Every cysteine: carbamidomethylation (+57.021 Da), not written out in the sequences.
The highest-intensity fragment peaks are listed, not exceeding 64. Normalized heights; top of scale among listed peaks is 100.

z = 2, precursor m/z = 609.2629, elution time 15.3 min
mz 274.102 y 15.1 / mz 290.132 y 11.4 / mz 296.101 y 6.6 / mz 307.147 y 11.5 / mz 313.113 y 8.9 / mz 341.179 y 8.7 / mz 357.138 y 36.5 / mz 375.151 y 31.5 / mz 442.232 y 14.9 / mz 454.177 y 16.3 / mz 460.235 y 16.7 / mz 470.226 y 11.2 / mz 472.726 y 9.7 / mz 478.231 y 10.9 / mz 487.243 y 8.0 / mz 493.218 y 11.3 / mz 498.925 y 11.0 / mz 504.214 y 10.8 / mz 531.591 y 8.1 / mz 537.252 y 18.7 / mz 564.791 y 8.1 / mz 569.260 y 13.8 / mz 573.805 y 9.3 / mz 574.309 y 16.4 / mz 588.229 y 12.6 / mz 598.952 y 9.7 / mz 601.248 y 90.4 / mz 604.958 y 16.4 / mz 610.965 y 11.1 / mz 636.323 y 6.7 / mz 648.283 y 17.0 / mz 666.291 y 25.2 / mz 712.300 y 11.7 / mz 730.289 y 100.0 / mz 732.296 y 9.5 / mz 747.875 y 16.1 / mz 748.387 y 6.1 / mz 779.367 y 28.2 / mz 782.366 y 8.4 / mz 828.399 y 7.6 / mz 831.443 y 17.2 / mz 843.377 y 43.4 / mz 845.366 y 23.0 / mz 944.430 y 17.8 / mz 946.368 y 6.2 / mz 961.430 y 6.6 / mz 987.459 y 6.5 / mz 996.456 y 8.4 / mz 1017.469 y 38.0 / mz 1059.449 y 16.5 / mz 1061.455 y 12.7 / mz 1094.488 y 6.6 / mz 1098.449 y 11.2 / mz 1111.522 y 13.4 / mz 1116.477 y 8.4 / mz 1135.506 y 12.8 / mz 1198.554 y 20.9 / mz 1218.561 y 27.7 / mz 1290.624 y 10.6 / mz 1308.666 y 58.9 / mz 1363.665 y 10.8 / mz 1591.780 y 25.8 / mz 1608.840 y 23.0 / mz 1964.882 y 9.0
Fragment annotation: y2+ +CK 307.147, y3+ +M[Oxidation] 454.177, y4+ +F 601.248, y5+ +E 730.289, y6+ +I 843.377, y7+ +T 944.430, y8+ +D 1059.449, y9+ +G 1116.477, b3+ +TGD 274.102, b4+ +T 375.151, y4-CH4SO+ 537.252, y5-CH4SO+ 666.291, y9-H2O+ 1098.449, b4-H2O+ 357.138, b5-H2O+ 470.226
Sequence: TGDTIEFM[Oxidation]CK
How sure: high, 99%
Modifications: oxidation on M8
Elemental formula: C50H80N12O19S2
Calculated mass: 1216.5104 Da
Precursor mass error: +0.7 ppm
Intensity explained: 40%
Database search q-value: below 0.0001

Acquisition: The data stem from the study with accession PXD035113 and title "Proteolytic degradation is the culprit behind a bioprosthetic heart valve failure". The sample analysed here came from Homo sapiens. Protein cleavage by trypsin. The mass spectrometer was maXis.